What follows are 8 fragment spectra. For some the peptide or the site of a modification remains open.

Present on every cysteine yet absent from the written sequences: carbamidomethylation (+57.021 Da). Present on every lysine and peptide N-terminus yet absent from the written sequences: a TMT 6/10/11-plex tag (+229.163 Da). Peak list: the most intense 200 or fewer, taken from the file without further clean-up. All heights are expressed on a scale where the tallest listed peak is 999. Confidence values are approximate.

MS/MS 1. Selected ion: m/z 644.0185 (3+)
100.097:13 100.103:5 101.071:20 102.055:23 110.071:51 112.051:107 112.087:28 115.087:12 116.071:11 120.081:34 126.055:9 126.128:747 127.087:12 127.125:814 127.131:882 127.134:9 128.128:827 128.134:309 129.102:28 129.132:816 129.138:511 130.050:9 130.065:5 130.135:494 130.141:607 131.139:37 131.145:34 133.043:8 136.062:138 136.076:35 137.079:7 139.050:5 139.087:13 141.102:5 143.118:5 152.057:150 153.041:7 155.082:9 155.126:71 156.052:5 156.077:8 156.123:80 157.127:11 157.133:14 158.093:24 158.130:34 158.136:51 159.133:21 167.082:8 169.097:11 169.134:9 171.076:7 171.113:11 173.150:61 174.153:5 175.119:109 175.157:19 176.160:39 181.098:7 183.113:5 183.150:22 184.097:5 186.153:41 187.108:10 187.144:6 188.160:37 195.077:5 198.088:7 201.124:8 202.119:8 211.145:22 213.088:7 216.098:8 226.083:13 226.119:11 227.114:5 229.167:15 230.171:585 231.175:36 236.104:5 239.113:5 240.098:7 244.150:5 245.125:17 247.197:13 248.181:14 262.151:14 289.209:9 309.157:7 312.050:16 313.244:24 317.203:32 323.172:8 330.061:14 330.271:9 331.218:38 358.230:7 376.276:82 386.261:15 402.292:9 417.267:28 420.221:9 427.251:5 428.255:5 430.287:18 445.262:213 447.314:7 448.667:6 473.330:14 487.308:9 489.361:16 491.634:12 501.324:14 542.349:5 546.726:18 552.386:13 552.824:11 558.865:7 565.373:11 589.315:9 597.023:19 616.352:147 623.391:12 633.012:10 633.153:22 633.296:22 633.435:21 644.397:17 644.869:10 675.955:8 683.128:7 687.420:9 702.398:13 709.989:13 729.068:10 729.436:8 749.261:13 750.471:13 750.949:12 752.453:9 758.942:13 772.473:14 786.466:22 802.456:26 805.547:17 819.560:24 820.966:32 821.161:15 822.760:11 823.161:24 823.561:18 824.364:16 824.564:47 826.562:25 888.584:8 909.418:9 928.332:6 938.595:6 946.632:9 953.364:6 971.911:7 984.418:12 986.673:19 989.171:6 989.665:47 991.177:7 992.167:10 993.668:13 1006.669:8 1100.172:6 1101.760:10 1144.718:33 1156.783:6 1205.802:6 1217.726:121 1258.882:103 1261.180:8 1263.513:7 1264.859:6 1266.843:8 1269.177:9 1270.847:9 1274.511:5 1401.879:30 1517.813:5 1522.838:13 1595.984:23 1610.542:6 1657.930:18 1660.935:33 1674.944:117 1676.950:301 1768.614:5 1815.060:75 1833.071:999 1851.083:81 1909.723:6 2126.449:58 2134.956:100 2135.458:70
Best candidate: SLADIGKT[Phospho]VSSASR
Chance of being right: 55%
Next best: SLADIGKTVS[Phospho]SASR (confidence 15%); SLADIGKTVSS[Phospho]ASR (confidence 15%)
Localization is not certain.
Assigned peaks, assuming the first:
tag reporter	127.131
tag reporter	128.128
tag reporter	129.132
tag reporter	127.125
tag reporter	126.128
tag reporter	130.141
tag ion	230.171
tag reporter	129.138
tag reporter	130.135
tag reporter	128.134
b4+	616.352
y1+	175.119
tag reporter	131.139
tag ion M+1	231.175
tag reporter	131.145
b1+	317.203
imm R-NH3	112.087
y1-NH3+	158.093
b2+	430.287
y2-NH3+	245.125
b3+	501.324
y2+	262.151
a3+	473.330
y4+	420.221
tag reporter	127.134
a2+	402.292
a1+	289.209
b5+	729.436

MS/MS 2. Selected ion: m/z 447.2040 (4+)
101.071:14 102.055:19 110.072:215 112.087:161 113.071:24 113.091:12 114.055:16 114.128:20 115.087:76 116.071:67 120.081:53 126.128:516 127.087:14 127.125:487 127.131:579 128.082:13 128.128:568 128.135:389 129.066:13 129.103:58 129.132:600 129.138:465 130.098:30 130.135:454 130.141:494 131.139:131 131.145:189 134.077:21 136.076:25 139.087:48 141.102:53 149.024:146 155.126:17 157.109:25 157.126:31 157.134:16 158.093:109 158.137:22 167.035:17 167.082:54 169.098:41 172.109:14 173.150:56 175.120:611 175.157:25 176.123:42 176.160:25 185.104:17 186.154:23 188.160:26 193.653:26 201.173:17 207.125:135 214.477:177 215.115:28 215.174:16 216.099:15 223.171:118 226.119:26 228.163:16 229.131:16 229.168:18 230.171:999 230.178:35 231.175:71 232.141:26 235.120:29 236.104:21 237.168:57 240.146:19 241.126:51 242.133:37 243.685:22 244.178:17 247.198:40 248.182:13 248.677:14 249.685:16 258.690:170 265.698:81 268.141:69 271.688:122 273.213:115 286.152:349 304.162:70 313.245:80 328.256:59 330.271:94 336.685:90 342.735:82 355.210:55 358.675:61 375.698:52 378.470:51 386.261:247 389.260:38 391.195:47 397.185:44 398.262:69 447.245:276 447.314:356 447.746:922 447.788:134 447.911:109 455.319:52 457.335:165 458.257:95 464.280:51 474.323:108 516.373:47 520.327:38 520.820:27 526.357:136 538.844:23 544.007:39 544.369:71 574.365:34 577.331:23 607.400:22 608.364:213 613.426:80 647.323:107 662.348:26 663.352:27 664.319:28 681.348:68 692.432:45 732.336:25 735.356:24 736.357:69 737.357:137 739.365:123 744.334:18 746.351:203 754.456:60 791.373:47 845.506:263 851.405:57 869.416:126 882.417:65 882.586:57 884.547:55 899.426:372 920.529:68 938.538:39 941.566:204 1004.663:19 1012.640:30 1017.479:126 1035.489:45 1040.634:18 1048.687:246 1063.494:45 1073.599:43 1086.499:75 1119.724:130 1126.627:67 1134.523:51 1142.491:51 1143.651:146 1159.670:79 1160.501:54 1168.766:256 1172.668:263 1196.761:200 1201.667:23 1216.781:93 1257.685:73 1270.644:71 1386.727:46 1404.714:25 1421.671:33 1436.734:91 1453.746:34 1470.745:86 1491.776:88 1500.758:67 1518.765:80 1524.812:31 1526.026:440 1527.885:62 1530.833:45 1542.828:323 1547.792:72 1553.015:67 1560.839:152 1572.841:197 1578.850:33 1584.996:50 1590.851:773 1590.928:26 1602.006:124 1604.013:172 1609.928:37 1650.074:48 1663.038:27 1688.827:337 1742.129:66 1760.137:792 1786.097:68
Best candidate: no peptide assigned

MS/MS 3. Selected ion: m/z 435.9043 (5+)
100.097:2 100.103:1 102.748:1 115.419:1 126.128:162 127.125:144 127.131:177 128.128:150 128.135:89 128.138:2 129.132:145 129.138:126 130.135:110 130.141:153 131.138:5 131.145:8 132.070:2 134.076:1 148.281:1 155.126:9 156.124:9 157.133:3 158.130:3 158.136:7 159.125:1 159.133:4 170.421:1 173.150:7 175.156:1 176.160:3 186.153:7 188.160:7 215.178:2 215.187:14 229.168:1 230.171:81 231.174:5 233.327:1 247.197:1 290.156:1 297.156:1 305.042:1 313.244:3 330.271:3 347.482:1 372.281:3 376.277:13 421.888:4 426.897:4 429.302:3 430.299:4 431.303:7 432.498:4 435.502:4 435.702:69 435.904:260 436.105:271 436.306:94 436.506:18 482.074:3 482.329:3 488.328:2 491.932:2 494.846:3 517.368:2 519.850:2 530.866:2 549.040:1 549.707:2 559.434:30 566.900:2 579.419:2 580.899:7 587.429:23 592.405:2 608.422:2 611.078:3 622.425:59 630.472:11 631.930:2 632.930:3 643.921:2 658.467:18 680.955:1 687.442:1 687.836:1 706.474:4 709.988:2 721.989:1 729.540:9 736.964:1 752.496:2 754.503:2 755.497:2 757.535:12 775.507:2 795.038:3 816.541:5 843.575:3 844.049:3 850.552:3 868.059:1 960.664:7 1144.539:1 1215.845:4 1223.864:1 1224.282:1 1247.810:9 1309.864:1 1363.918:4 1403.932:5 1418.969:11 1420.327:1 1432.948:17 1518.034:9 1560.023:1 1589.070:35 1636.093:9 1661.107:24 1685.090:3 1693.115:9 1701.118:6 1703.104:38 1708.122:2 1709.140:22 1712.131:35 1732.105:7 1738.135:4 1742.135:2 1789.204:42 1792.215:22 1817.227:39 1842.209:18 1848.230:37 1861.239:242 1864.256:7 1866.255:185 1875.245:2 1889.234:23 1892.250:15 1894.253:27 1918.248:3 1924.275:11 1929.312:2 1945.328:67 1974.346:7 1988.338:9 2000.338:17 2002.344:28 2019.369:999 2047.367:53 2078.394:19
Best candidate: unidentified

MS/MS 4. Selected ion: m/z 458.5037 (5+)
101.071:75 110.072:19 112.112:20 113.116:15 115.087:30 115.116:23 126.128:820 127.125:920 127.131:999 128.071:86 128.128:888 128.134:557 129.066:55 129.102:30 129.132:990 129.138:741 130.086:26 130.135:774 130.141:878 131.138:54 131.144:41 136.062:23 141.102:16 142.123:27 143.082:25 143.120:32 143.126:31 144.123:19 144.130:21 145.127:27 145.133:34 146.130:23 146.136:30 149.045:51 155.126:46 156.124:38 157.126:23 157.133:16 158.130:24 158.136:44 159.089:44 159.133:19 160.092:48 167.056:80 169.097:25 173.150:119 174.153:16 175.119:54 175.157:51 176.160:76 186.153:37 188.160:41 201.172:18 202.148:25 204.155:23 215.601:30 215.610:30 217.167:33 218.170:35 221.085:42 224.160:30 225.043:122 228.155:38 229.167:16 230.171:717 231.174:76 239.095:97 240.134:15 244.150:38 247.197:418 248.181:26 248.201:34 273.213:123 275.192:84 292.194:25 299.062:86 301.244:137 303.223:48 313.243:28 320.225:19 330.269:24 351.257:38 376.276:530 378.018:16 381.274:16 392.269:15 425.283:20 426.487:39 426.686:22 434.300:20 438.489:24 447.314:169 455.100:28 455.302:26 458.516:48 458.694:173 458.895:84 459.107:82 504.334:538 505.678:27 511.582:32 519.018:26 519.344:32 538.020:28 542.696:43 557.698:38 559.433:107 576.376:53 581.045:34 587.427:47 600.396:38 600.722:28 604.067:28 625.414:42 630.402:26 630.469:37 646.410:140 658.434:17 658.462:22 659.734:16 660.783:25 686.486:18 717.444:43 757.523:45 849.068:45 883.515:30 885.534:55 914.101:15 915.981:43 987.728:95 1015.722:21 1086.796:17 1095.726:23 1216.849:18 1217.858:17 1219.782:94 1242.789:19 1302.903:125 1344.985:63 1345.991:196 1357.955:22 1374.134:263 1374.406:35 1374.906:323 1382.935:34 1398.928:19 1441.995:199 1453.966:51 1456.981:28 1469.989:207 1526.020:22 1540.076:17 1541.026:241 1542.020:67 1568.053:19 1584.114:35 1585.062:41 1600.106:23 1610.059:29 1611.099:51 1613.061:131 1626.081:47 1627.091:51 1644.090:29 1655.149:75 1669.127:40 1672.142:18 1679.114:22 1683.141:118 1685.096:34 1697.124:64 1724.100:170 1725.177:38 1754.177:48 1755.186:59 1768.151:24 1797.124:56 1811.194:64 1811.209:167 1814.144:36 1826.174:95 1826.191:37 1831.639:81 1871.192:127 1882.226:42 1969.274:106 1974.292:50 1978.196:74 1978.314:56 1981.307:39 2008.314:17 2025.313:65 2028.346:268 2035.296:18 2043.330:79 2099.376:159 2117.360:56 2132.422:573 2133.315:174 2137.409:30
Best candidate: not identified

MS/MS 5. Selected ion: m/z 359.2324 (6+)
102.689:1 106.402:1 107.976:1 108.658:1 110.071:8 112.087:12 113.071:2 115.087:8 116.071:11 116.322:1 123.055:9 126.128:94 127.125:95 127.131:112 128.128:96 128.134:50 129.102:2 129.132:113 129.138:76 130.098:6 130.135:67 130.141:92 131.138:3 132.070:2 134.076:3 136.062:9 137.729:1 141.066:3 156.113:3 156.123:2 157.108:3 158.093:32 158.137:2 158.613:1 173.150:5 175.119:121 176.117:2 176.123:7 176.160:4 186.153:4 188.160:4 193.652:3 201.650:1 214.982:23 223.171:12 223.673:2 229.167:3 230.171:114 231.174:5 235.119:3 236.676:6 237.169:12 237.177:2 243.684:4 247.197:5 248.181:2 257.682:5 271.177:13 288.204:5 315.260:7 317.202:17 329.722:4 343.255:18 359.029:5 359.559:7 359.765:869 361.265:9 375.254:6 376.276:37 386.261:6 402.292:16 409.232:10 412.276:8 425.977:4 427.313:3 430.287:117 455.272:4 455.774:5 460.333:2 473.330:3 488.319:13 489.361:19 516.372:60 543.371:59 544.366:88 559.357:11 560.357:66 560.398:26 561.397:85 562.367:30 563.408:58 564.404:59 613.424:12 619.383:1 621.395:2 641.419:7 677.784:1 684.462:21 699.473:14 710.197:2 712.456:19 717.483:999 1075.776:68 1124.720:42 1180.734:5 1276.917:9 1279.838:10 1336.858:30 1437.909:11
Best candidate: no reliable match

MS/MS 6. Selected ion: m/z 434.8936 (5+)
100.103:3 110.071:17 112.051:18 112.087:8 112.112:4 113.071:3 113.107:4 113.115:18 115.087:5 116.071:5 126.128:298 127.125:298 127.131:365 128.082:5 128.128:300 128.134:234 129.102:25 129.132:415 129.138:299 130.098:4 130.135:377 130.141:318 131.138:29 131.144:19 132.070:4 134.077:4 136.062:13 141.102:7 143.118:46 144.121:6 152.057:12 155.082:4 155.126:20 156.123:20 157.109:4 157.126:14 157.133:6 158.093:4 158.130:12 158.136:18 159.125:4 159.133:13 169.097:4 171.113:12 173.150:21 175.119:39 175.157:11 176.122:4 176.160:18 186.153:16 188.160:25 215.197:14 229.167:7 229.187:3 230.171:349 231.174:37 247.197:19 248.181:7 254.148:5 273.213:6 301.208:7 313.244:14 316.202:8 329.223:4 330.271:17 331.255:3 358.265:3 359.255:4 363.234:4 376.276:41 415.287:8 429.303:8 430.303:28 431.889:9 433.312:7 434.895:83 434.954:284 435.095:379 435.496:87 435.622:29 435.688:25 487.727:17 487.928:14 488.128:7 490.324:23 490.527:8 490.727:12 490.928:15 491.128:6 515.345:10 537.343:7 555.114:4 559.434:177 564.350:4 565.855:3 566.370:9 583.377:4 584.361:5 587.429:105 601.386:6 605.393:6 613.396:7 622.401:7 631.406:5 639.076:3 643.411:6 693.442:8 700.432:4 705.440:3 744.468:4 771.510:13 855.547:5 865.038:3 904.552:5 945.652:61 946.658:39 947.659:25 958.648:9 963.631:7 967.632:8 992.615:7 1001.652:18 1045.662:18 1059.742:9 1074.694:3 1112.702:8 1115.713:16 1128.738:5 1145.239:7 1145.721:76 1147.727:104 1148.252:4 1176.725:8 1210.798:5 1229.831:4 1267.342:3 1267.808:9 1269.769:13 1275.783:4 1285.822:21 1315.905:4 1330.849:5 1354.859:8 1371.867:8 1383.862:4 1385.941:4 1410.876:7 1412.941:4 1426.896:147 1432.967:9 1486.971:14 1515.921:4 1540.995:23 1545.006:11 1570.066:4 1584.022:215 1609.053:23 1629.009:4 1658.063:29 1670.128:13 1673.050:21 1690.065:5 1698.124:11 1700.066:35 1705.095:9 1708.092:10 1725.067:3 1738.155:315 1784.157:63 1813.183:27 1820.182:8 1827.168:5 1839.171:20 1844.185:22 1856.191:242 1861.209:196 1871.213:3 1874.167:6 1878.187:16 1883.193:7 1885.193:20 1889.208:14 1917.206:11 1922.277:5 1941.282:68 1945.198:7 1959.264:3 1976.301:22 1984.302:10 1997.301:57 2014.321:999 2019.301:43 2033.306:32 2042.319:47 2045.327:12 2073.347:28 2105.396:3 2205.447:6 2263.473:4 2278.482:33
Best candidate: KPGNKKQPK
Chance of being right: 55%
Assigned peaks:
tag reporter	129.132
tag reporter	130.135
tag reporter	127.131
tag ion	230.171
tag reporter	130.141
tag reporter	128.128
tag reporter	129.138
tag reporter	127.125
tag reporter	126.128
tag reporter	128.134
y8+	1584.022
a1+	559.434
b1+	587.429
parent^5	434.895
y1+	376.276
tag ion M+1	231.174
tag reporter	131.138
tag reporter	131.144
y7+	1486.971
a7+	1670.128
b7+	1698.124
y4+	958.648
y3+	601.386
b4+	855.547
y3-NH3+	584.361
b6+	1570.066
y3-H2O+	583.377
y5+	1315.905
y1-H2O+	358.265

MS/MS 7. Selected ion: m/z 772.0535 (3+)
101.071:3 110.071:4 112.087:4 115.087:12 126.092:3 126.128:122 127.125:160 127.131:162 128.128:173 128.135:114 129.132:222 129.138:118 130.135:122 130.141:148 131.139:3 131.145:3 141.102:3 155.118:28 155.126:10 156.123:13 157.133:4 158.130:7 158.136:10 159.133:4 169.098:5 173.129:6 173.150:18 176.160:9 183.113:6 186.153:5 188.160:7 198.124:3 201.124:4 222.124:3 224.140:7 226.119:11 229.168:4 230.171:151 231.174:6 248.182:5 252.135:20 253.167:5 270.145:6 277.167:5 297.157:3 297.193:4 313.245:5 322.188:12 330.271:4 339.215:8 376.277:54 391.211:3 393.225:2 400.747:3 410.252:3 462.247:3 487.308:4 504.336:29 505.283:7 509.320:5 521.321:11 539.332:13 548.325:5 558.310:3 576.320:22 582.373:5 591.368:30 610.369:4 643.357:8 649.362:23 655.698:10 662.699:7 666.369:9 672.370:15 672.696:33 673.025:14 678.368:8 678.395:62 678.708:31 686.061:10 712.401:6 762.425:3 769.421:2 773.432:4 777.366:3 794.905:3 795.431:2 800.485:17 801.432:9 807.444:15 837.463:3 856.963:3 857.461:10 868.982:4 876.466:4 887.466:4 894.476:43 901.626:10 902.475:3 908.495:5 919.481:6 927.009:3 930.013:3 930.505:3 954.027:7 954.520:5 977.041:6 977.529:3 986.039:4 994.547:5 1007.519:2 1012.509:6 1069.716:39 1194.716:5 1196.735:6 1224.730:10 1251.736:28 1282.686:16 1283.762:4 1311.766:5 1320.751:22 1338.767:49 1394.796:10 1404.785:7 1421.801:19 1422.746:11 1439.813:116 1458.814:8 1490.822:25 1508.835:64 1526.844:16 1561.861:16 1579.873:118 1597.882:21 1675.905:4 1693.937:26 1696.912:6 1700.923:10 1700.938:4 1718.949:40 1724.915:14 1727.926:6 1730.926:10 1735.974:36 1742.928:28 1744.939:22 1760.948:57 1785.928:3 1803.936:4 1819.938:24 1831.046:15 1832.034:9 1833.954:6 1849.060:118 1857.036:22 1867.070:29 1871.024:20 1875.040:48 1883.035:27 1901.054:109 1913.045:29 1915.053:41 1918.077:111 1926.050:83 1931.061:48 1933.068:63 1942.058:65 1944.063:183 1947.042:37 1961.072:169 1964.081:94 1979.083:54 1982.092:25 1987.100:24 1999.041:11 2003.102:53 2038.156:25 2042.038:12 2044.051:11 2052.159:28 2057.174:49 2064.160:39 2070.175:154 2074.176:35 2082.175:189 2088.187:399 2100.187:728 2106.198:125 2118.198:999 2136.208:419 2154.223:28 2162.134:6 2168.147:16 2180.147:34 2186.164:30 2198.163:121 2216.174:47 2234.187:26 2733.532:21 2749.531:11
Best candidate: unidentified

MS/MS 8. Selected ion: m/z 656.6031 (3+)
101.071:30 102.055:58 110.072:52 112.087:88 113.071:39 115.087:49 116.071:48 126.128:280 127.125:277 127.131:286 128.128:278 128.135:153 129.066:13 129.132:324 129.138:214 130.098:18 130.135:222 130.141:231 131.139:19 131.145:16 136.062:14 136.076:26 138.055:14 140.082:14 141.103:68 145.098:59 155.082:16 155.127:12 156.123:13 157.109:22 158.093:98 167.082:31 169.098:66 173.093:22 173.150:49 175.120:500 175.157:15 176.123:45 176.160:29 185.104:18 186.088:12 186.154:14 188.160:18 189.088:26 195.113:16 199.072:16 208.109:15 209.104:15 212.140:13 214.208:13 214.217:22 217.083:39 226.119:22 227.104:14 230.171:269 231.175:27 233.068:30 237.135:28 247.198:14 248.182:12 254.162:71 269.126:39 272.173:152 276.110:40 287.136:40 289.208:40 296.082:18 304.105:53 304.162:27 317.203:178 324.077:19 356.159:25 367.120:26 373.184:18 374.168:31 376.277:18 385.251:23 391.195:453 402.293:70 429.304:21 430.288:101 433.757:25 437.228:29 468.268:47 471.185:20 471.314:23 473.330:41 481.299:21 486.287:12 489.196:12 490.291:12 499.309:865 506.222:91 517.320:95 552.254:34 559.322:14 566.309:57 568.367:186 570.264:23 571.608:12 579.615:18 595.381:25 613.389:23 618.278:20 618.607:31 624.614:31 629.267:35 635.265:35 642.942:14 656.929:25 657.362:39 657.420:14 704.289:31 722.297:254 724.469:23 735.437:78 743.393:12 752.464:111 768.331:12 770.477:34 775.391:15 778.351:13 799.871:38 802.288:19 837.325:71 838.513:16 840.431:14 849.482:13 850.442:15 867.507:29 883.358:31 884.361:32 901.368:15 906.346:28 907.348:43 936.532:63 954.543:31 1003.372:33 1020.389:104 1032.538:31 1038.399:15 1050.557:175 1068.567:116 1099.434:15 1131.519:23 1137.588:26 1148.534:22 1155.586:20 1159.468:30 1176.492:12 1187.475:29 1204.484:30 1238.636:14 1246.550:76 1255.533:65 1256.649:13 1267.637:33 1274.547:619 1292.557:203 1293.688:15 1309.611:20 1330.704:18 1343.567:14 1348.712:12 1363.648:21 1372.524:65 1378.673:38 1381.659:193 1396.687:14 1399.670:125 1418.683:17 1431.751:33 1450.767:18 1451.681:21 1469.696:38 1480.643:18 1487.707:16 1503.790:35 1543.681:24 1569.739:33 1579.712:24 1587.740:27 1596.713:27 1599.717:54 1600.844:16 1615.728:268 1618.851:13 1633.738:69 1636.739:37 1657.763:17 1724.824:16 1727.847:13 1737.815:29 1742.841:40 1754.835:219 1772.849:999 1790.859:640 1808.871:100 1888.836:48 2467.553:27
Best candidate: SLS[Phospho]PRNS[Phospho]DSEDSER
Chance of being right: 98%
Monoisotopic mass: 1966.7874 Da
Precursor mass error: +0.1 ppm
Assigned peaks:
b3-H3PO4+	499.309
y1+	175.120
y3+	391.195
tag reporter	129.132
tag reporter	127.131
tag reporter	126.128
tag reporter	128.128
tag reporter	127.125
tag ion	230.171
y6+	722.297
tag reporter	130.141
tag reporter	130.135
tag reporter	129.138
b1+	317.203
tag reporter	128.135
b5-H3PO4+	752.464
y9-H3PO4+	1020.389
b2+	430.288
y1-NH3+	158.093
y4+	506.222
imm R-NH3	112.087
y7+	837.325
a2+	402.293
imm E	102.055
y1+ M+1	176.123
a1+	289.208
y2-NH3+	287.136
y5+	635.265
y6-H2O+	704.289
y3-NH3+	374.168
y8-H3PO4+	906.346
y2+	304.162
tag ion M+1	231.175
b6-H3PO4++	433.757
b8-H3PO4+	1148.534
y1-H2O+	157.109
tag reporter	131.139
y3-H2O+	373.184
tag reporter	131.145
b5+	850.442
y4-NH3+	489.196
y10-H3PO4+	1176.492

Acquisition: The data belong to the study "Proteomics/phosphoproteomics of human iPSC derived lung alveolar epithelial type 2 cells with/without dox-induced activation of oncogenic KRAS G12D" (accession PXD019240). Organism: Homo sapiens. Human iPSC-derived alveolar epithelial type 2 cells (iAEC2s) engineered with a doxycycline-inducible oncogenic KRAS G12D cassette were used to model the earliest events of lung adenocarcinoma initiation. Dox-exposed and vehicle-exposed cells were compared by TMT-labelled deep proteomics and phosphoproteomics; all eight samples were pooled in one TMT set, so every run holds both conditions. Proteins were proteolysed with trypsin. Recorded on Q Exactive HF-X. Fragment m/z values are singly charged equivalents where a charge could be assigned, and as recorded otherwise.